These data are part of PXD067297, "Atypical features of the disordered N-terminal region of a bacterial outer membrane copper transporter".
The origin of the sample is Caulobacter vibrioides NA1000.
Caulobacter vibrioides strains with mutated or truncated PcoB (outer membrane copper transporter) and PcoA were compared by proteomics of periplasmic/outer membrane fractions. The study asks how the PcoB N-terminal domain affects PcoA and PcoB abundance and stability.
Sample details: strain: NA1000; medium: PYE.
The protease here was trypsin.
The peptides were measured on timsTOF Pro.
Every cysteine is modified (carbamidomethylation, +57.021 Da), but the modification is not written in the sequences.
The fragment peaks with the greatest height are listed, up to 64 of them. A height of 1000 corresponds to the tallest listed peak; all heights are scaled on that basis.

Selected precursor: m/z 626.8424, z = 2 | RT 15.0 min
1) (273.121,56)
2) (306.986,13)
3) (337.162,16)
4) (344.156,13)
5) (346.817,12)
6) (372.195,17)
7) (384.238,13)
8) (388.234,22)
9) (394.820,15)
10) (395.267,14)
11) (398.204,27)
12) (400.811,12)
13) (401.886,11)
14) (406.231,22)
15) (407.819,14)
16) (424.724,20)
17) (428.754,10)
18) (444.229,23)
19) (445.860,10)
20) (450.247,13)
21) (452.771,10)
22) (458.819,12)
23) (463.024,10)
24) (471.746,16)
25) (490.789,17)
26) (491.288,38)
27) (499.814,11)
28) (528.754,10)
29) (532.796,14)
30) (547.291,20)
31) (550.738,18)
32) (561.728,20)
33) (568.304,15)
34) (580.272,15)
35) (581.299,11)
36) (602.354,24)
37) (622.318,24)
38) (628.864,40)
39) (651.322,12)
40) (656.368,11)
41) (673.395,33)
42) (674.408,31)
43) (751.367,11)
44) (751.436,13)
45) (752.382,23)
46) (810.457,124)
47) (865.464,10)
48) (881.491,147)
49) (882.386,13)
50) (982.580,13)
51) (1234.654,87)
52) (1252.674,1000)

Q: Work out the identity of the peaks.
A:
388.234 y3 +NVR
602.354 y5 +TL
673.395 y6 +A
810.457 y7 +H
881.491 y8 +A
490.789 y9^2 +V
273.121 b3 +SGQ
372.195 b4 +V
580.272 b6 +AH
651.322 b7 +A
752.382 b8 +T
865.464 b9 +L
656.368 y6-17
424.724 b9-17^2
1252.674 precursor

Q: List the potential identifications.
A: SGQVAHATLNVR
Reliability: very strong, 99%
Also possible: n/a

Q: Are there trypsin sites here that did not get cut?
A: Missed cleavages: none.